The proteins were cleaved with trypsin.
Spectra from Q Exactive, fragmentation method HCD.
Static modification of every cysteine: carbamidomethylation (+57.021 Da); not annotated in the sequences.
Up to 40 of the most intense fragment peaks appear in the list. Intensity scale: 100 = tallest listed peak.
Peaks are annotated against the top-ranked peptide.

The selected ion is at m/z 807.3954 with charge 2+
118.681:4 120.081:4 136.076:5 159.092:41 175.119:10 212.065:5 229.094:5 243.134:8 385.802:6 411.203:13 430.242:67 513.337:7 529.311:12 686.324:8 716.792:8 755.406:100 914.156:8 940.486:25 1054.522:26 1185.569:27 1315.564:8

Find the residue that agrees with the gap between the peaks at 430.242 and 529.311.
Gap: 99.069 | Match: valine (V) | Residue mass: 99.068

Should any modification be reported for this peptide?
No, none.

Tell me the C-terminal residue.
Arginine, R.

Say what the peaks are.
imm W: 159.092
y1: 175.119
b2: 243.134
b3-H2O: 411.203
y4: 430.242
y5: 529.311
y12²⁺: 686.324
y7: 755.406
y9: 940.486
y10: 1054.522
y11: 1185.569

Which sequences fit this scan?
EIWMNGQPEVPGTR (0.99)

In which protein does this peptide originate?
Protein eva-1 homolog A (Eva1a, Q91WM6), residues 137 to 150.

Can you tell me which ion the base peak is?
At m/z 755.406 the ion is y7, which denotes the last 7 residues (PEVPGTR), charge 1+.

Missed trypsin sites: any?
Missed sites: 0.

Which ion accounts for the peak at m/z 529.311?
m/z 529.311 is y5: the last 5 residues (VPGTR), charge 1+.